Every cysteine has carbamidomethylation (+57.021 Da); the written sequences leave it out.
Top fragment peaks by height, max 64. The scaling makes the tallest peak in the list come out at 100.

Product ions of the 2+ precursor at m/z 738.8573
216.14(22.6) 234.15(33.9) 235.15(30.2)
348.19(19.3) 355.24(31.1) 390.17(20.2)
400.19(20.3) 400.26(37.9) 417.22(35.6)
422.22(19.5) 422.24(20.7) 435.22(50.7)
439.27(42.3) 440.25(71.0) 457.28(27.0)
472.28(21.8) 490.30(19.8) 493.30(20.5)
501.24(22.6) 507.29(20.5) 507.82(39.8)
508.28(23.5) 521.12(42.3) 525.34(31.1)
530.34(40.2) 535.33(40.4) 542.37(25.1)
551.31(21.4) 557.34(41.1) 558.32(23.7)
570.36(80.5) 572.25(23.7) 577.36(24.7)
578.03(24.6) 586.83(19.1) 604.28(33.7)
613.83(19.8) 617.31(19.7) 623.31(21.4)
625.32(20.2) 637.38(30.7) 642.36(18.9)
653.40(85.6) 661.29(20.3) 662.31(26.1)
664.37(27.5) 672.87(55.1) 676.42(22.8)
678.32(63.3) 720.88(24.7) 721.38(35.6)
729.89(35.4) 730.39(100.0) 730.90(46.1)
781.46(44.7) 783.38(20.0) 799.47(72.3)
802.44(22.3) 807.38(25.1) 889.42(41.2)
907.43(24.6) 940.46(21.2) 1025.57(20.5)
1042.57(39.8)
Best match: QTGLGLTQGWSNTN (near certain, 99%)
Modifications: none
Formula: C62H97N19O23
Calculated mass: 1475.7005 Da
Mass error: -0.3 ppm
Share of listed intensity explained: 38%
Bond coverage: 7 of 13
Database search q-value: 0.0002
Protein match: Non-selective voltage-gated ion channel 1 (POR1, P04840)
Position in protein: 66-79
Taxon: Saccharomyces cerevisiae
Neutral mass: 1475.700 Da
Peptide ends: one end was not made by the enzyme
Identified fragments:
653.40 → b7-H2O
570.36 → b6
799.47 → b8
440.25 → b5-NH3
678.32 → y6
435.22 → y4
781.46 → b8-H2O
439.27 → b5-H2O
1042.57 → b10
400.26 → b4
729.89 → parent-H2O++
234.15 → y2
457.28 → b5
542.37 → a6
907.43 → y8
216.14 → y2-H2O
1025.57 → b10-NH3
661.29 → y6-NH3
348.19 → y3

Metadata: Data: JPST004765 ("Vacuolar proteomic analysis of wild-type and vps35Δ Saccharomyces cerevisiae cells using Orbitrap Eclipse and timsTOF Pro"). The origin of the sample is Saccharomyces cerevisiae. Experimental condition: strain: BY4741; material: isolated vacuoles; genotype: wild type; time: stationary phase. Peptides were generated by digestion with trypsin. The fragment scans are low resolution (about ±0.5 m/z).